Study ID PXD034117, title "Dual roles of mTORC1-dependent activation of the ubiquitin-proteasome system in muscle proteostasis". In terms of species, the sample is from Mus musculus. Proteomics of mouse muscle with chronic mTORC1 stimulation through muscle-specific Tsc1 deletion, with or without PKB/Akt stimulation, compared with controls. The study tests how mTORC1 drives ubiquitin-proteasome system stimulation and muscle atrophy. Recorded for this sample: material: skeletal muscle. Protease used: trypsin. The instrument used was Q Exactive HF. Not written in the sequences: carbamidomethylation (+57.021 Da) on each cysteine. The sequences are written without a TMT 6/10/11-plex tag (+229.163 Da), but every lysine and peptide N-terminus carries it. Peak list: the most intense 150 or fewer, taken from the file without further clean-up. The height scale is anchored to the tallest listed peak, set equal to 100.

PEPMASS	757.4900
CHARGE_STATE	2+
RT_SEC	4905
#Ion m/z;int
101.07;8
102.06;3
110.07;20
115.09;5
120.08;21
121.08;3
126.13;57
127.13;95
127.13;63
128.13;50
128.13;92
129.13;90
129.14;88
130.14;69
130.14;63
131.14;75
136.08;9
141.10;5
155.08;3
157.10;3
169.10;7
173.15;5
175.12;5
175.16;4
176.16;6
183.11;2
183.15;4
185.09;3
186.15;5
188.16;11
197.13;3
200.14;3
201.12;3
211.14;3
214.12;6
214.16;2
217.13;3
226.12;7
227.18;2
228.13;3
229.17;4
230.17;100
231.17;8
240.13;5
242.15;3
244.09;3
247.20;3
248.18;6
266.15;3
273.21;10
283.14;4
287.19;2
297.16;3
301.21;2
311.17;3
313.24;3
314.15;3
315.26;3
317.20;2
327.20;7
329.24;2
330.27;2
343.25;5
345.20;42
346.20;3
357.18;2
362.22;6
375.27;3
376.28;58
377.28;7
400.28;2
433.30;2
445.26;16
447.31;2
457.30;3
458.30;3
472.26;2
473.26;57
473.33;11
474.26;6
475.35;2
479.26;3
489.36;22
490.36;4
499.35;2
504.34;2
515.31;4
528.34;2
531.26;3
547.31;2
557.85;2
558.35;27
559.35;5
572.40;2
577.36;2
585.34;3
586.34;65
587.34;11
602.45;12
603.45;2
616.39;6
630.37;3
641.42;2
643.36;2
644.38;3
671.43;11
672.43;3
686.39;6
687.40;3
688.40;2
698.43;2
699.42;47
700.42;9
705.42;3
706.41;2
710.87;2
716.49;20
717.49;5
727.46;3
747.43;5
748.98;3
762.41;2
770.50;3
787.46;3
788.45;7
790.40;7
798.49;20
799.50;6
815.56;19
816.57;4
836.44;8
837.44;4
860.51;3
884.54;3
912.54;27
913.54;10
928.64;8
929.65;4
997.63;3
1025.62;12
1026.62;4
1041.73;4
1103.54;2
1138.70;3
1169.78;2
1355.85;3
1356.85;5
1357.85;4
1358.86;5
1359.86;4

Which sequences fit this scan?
{"DQLIVNLLK": "confident, 99%"}

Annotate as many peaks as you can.
230.17: cleaved tag; 127.13: tag reporter; 128.13: tag reporter; 129.13: tag reporter; 129.14: tag reporter; 131.14: tag reporter; 130.14: tag reporter; 586.34: b3; 127.13: tag reporter; 130.14: tag reporter; 376.28: y1; 126.13: tag reporter; 473.26: b2; 128.13: tag reporter; 699.42: b4; 345.20: b1; 558.35: a3; 912.54: b6; 489.36: y2; 798.49: b5; 716.49: y4; 815.56: y5; 445.26: a2; 602.45: y3; 1025.62: b7; 587.34: b3 13C; 671.43: a4; 913.54: b6 13C; 700.42: b4 13C; 928.64: y6; 101.07: imm Q; 231.17: cleaved tag 13C; 377.28: y1 13C; 327.20: int(IVN); 474.26: b2 13C; 799.50: b5 13C; 214.12: int(VN); 717.49: y4 13C; 559.35: a3 13C; 1041.73: y7; 816.57: y5 13C; 1026.62: b7 13C; 490.36: y2 13C; 929.65: y6 13C; 200.14: int(NL-CO); 884.54: a6; 242.15: int(QL); 346.20: b1 13C; 748.98: precursor-NH3++; 1138.70: b8; 672.43: a4 13C; 997.63: a7; 228.13: int(NL); 770.50: a5; 317.20: a1; 214.16: int(QL-CO); 603.45: y3 13C; 227.18: int(LI); 1169.78: y8